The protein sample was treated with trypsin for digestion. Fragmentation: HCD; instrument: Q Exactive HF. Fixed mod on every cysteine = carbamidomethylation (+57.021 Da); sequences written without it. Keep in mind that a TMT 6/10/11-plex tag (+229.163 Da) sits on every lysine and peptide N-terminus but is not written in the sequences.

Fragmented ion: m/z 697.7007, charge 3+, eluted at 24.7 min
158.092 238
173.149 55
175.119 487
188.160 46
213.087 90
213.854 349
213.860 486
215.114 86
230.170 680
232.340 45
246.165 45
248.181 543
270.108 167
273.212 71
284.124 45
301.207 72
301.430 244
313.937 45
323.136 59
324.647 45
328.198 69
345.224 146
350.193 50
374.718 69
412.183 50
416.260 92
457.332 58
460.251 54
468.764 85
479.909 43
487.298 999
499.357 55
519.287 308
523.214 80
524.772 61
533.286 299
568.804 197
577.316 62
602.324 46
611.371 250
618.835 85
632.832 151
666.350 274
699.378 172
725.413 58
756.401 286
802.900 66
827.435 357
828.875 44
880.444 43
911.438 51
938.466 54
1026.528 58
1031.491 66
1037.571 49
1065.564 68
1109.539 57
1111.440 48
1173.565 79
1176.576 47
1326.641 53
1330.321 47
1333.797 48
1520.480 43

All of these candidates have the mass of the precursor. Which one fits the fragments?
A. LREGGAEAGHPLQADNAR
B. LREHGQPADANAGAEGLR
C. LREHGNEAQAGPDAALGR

It is C, LREHGNEAQAGPDAALGR. Count the b and y ions that match: 2 for A, 5 for B and 18 for C.

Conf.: 99%
What each peak is: {"175.119": "y1 +R", "345.224": "y3 +LG", "416.260": "y4 +A", "487.298": "y5 +A", "602.324": "y6 +D", "699.378": "y7 +P", "350.193": "y7++", "756.401": "y8 +G", "827.435": "y9 +A", "1026.528": "y11 +AQ", "1326.641": "y14 +GNE", "499.357": "b2 +LR", "468.764": "b6++", "1065.564": "b7 +E", "533.286": "b7++", "568.804": "b8++ +A", "632.832": "b9++ +Q", "802.900": "b13++", "158.092": "y1-NH3", "215.114": "y2-NH3", "328.198": "y3-NH3", "938.466": "y10-NH3", "611.371": "b3-NH3", "374.718": "b4-NH3++", "460.251": "b6-NH3++", "524.772": "b7-NH3++", "1037.571": "a7", "213.087": "int PD", "270.108": "int GPD", "284.124": "int PDA", "230.170": "tag ion"}